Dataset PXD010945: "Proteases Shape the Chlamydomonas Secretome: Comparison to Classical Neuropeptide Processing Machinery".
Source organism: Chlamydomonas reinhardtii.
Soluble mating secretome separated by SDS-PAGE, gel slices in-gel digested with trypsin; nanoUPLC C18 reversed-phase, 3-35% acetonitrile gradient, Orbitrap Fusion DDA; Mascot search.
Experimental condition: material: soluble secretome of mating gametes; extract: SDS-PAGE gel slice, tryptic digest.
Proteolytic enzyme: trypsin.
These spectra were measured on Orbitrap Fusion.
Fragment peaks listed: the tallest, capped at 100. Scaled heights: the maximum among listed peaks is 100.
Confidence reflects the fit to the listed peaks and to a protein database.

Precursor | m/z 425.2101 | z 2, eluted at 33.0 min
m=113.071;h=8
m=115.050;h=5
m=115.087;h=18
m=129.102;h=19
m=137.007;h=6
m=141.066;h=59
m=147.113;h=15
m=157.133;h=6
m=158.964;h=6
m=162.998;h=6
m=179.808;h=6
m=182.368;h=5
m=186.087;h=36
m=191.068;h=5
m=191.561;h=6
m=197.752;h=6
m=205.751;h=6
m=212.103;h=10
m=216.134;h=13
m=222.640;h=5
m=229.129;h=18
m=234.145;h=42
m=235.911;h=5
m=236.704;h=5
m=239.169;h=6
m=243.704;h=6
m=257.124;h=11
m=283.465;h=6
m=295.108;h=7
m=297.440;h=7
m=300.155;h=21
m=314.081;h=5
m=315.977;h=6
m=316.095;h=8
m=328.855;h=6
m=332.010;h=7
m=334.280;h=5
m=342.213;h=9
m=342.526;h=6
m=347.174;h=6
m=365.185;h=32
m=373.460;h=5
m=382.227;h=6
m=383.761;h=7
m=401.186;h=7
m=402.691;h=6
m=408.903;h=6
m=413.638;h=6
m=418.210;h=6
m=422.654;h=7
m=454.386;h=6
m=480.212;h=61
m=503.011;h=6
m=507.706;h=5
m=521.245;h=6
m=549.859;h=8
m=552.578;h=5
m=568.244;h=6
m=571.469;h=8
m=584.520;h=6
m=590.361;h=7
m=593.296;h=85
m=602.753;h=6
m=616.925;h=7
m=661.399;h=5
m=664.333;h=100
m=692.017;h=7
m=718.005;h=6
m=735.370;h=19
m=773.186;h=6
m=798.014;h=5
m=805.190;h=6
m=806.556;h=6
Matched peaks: 147.113 (y(1) +K), 234.145 (y(2) +S), 365.185 (y(3) +M), 480.212 (y(4) +D), 593.296 (y(5) +L), 664.333 (y(6) +A), 735.370 (y(7) +A), 115.050 (b(2) +GG), 186.087 (b(3) +A), 257.124 (b(4) +A), 129.102 (y(1)-H2O), 216.134 (y(2)-H2O), 347.174 (y(3)-H2O), 229.129 (a(4)), 300.155 (int(ALD))
ID: GGAALDMSK (very high, 99%)
Mods: none | Error: -0.7 ppm | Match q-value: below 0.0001 | Precursor neutral mass: 848.406 Da | Residues the ladder does not order: none